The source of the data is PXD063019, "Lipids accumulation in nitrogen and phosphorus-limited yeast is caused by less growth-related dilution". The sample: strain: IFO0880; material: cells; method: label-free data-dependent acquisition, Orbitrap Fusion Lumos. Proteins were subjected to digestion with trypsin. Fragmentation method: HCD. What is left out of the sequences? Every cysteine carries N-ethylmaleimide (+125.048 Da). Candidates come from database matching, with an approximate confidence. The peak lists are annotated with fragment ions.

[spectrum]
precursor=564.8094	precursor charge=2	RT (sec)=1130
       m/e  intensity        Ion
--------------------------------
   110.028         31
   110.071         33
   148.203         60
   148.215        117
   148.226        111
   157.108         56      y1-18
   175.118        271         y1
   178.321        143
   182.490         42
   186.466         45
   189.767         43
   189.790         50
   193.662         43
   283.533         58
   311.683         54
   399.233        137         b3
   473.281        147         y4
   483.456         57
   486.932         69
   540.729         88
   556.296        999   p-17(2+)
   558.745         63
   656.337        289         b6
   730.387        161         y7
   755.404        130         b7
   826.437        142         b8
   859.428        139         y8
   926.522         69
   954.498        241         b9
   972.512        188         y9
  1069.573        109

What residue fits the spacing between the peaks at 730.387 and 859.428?
The interval measures 129.041 and matches glutamate (E), residue mass 129.043.

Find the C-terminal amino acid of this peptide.
R, arginine.

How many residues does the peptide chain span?
The peptide has 10 residues.

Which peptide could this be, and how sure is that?
RLEGAEVAQR (99%)

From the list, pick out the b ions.
b3, b6, b7, b8 and b9.

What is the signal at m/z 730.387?
Peak m/z 730.387 -> y7: the last 7 residues (GAEVAQR), charge 1+.